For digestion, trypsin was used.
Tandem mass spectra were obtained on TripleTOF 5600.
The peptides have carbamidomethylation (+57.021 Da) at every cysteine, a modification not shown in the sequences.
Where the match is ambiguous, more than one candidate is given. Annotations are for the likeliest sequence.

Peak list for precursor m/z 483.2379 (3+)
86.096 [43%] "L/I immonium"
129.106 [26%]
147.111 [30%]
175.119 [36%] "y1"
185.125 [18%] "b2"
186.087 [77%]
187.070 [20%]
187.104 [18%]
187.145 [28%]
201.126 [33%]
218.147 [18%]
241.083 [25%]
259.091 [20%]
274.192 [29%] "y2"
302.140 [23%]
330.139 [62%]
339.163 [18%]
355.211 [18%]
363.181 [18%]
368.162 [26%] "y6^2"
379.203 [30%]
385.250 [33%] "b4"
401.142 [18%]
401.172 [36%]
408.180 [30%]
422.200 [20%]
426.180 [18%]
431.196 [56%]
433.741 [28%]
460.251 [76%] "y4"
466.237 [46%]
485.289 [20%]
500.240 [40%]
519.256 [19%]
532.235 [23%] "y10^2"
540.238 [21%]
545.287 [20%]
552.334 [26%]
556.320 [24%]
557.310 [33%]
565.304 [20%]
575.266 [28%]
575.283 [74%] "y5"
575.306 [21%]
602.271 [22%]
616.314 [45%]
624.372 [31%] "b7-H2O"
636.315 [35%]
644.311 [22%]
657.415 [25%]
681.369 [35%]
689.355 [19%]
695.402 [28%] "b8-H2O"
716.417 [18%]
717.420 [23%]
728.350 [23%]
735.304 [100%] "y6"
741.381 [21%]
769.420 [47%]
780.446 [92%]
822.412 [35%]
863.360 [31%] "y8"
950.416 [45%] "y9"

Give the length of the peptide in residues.
14 residues long.

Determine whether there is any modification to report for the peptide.
The answer is no.

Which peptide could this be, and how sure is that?
LATVLSGACDGEVR
Assignment confidence: 99%
Lower-ranked matches: nothing close